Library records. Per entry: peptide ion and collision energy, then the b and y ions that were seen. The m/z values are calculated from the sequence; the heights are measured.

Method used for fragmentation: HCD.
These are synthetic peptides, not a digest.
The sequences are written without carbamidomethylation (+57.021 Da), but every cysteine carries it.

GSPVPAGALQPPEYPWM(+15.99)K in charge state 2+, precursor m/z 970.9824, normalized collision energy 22
- (147.1128,1) y1+
- (242.1135,9) b3+
- (294.1482,2) y2+
- (341.1819,15) b4+
- (438.2347,1) b5+
- (480.2275,1) y3+
- (509.2718,3) b6+
- (566.2933,2) b7+
- (577.2803,13) y4+
- (637.3304,5) b8+
- (740.3436,5) y5+
- (750.4145,7) b9+
- (800.8951,100) y14++
- (878.4730,44) b10+
- (898.9556,26) y16++
- (942.4717,1) y17++
- (966.4390,3) y7+
- (975.5258,1) b11+
- (1063.4917,79) y8+
- (1191.5503,8) y9+
- (1201.6212,3) b13+
- (1304.6344,7) y10+
- (1364.6844,7) b14+
- (1375.6715,2) y11+
- (1432.6930,6) y12+
- (1503.7301,2) y13+
- (1600.7828,34) y14+
- (1699.8512,1) y15+
- (1794.8519,1) b17+

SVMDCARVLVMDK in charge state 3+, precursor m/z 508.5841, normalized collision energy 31
- (147.1128,14) y1+
- (187.1077,14) b2+
- (262.1397,12) y2+
- (393.1802,10) y3+
- (430.7548,1) y7++
- (492.2487,3) y4+
- (546.2886,14) y9++
- (603.8021,20) y10++
- (605.3327,2) y5+
- (669.3223,100) y11++
- (704.4011,1) y6+
- (718.8566,2) y12++
- (1091.5699,1) y9+
- (1206.5969,1) y10+

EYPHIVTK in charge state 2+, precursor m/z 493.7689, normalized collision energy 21
- (147.1128,6) y1+
- (248.1605,7) y2+
- (293.1132,27) b2+
- (347.2289,6) y3+
- (347.7159,70) y6++
- (429.2476,11) y7++
- (460.3130,6) y4+
- (597.3719,7) y5+
- (640.3090,1) b5+
- (694.4246,100) y6+
- (739.3774,3) b6+
- (840.4250,3) b7+

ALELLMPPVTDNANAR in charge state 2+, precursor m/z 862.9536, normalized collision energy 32
- (175.1190,4) y1+
- (185.1284,8) b2+
- (314.1711,13) b3+
- (427.2551,21) b4+
- (431.2361,2) y4+
- (479.2411,3) y9++
- (527.7675,25) y10++
- (540.3392,9) b5+
- (545.2791,11) y5+
- (593.2877,2) y11++
- (660.3060,2) y6+
- (671.3796,3) b6+
- (761.3536,3) y7+
- (957.4749,10) y9+
- (1054.5276,100) y10+
- (1185.5681,19) y11+
- (1294.6711,6) b12+
- (1298.6521,7) y12+
- (1411.7362,2) y13+

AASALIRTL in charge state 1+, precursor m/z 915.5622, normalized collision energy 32
- (301.1506,53) b4+
- (389.2507,20) y3+
- (414.2347,100) b5+
- (527.3188,23) b6+
- (683.4199,72) b7+
- (784.4676,27) b8+

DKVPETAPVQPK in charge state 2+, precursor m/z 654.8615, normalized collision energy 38
- (147.1128,50) y1+
- (244.1292,81) b2+
- (244.1656,47) y2+
- (343.1976,96) b3+
- (483.7664,12) y9++
- (568.3453,59) y5+
- (639.3824,13) y6+
- (740.4301,20) y7+
- (966.5255,100) y9+

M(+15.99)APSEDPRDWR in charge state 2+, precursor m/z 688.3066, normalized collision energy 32
- (175.1190,10) y1+
- (219.0798,4) b2+
- (316.1326,1) b3+
- (361.1983,100) y2+
- (365.1932,63) y5++
- (422.7067,2) y6++
- (476.2252,2) y3+
- (532.2072,1) b5+
- (579.2703,11) y9++
- (614.7889,3) y10++
- (647.2341,5) b6+
- (729.3791,27) y5+
- (1015.4149,23) b9+
- (1157.5334,3) y9+

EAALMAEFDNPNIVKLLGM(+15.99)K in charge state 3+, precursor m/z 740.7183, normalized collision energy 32
- (147.1128,13) y1+
- (201.0870,71) b2+
- (272.1241,100) b3+
- (294.1482,8) y2+
- (351.1697,43) y3+
- (385.2082,31) b4+
- (464.2537,22) y4+
- (516.2487,6) b5+
- (564.8441,29) y10++
- (577.3378,23) y5+
- (621.8655,18) y11++
- (679.3790,16) y12++
- (705.4327,21) y6+
- (752.9133,33) y13++
- (804.5012,25) y7+
- (817.4346,28) y14++
- (852.9531,53) y15++
- (917.5853,6) y8+
- (918.4733,30) y16++
- (975.0154,5) y17++
- (1010.5339,6) y18++
- (1031.6282,6) y9+
- (1128.6809,40) y10+
- (1242.7239,9) y11+
- (1357.7509,9) y12+
- (1504.8192,3) y13+

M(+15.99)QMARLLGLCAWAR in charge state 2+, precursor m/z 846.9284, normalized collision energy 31
- (175.1190,100) y1+
- (246.1561,12) y2+
- (276.1013,10) b2+
- (407.1417,13) b3+
- (503.2725,13) y4+
- (595.7958,9) b10++
- (634.2800,9) b5+
- (663.3032,14) y5+
- (709.3814,15) y12++
- (773.4107,34) y13++
- (833.4087,52) y7+
- (946.4927,35) y8+
- (1059.5768,36) y9+
- (1518.7378,11) b13+

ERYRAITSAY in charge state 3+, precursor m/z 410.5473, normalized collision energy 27
- (182.0812,71) y1+
- (253.1183,5) y2+
- (303.1613,2) b4++
- (338.6799,2) b5++
- (395.2219,3) b6++
- (445.7458,7) b7++
- (489.2618,73) b8++
- (524.7803,100) b9++
- (977.5163,2) b8+

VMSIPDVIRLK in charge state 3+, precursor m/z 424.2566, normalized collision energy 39
- (147.1128,16) y1+
- (231.1162,12) b2+
- (260.1969,6) y2+
- (416.2980,11) y3+
- (420.7687,31) y7++
- (529.3820,34) y4+
- (628.4504,83) y5+
- (743.4774,88) y6+
- (840.5302,100) y7+

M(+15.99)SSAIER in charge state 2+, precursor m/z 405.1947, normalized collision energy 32
- (175.1190,100) y1+
- (235.0747,13) b2+
- (304.1616,40) y2+
- (322.1067,4) b3+
- (331.6770,9) y6++
- (417.2456,48) y3+
- (488.2827,47) y4+
- (575.3148,47) y5+
- (662.3468,35) y6+

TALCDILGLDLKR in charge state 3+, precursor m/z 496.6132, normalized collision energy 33
- (173.0921,47) b2+
- (175.1190,35) y1+
- (286.1761,12) b3+
- (303.2139,10) y2+
- (351.2189,7) y6++
- (407.7609,13) y7++
- (416.2980,17) y3+
- (464.3029,13) y8++
- (521.8164,23) y9++
- (531.3250,17) y4+
- (601.8317,54) y10++
- (658.3738,33) y11++
- (701.4304,100) y6+
- (814.5145,60) y7+
- (927.5986,17) y8+
- (1042.6255,27) y9+